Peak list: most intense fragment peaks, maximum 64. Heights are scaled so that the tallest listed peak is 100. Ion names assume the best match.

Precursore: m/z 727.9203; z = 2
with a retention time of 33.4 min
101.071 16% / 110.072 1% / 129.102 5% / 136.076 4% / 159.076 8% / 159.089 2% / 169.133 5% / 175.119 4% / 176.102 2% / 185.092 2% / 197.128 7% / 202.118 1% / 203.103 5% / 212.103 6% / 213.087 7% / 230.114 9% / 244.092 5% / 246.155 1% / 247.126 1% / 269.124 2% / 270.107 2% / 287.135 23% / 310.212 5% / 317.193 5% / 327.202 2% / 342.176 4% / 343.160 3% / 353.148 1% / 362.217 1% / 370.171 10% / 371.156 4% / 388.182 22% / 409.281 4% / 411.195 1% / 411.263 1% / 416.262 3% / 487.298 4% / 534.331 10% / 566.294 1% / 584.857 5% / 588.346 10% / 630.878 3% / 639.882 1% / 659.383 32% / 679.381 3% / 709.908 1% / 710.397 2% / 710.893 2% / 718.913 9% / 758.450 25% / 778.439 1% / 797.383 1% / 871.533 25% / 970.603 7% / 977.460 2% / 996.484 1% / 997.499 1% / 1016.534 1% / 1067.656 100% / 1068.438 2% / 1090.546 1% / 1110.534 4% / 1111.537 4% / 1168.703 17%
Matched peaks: y1 +R at 175.119 | y2 +A at 246.155 | y3 +A at 317.193 | y4 +V at 416.262 | y5 +A at 487.298 | y6 +T at 588.346 | y7 +A at 659.383 | y8 +V at 758.450 | y9 +L at 871.533 | y10 +V at 970.603 | y11 +P at 1067.656 | y11^2 at 534.331 | y12 +T at 1168.703 | y12^2 at 584.857 | b2 +TG at 159.076 | b3 +Q at 287.135 | b4 +T at 388.182 | y13-H2O^2 at 639.882 | b3-H2O at 269.124 | b3-NH3 at 270.107 | b4-H2O at 370.171 | b4-NH3 at 371.156 | b6-H2O at 566.294 | b7-H2O at 679.381 | b8-H2O at 778.439 | precursor-H2O^2 at 718.913 | int(PV-CO) at 169.133 | int(PV) at 197.128 | int(QT-CO) at 202.118 | int(QT-H2O) at 212.103 | int(QT) at 230.114 | int(PVL) at 310.212 | int(PVLV) at 409.281 | int(TPVL) at 411.263 | Imm-Q at 101.071
ID: TGQTPVLVATAVAAR
P(correct): 0.99
Alternative assignments: none in contention
PTMs: none; Formula: C63H111N19O20; Intensity explained: 84%; Backbone bonds with an ion: 13 of 14; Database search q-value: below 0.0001; Protein's organism: Nezara viridula; Residues whose order the peaks leave open: T1-G2

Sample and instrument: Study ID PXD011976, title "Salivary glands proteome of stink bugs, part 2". Origin (species): Nezara viridula. The sample was digested using trypsin. Instrument used: Q Exactive Plus.